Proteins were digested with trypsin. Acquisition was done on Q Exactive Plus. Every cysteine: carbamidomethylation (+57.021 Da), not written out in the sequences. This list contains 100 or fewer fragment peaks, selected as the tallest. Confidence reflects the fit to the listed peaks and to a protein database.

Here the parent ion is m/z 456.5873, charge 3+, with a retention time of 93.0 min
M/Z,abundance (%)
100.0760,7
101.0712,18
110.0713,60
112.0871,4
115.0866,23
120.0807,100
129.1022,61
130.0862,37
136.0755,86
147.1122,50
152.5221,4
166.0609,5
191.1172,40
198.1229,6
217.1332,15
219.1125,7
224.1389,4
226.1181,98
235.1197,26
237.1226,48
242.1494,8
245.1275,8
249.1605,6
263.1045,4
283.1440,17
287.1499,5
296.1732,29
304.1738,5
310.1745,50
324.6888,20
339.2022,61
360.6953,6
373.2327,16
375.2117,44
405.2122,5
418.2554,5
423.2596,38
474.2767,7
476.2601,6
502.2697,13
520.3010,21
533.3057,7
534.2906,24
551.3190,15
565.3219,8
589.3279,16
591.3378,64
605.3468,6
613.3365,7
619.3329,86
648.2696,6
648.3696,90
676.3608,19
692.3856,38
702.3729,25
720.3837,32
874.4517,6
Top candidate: AFRPFTPQIYK (0.99)
Mods: none; Elemental formula: C67H98N16O15; Explained intensity: 75%; Cleavages seen: 8 of 10; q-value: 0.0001; Observed mass: 1366.740 Da; Residues whose order the peaks leave open: A1-F2, P4-F5
Assignments: imm F at 120.0807, internal-PQ at 226.1181, y5 at 648.3696, b5 at 619.3329, imm Y at 136.0755, a5 at 591.3378, y1-H2O at 129.1022, internal-PQI at 339.2022, y1 at 147.1122, y2 at 310.1745, b3 at 375.2117, a2 at 191.1172, y3 at 423.2596, a6 at 692.3856, y1-NH3 at 130.0862, b6 at 720.3837, b6-H2O at 702.3729, y4-NH3 at 534.2906, y5²⁺ at 324.6888, imm Q at 101.0712, internal-PF-CO at 217.1332, y4 at 551.3190, internal-QI at 242.1494, internal-PF at 245.1275, y4-H2O at 533.3057, b2 at 219.1125, internal-PQ-CO at 198.1229, b6²⁺ at 360.6953, internal-FR at 304.1738, internal-QIY at 405.2122, imm R-NH3 at 112.0871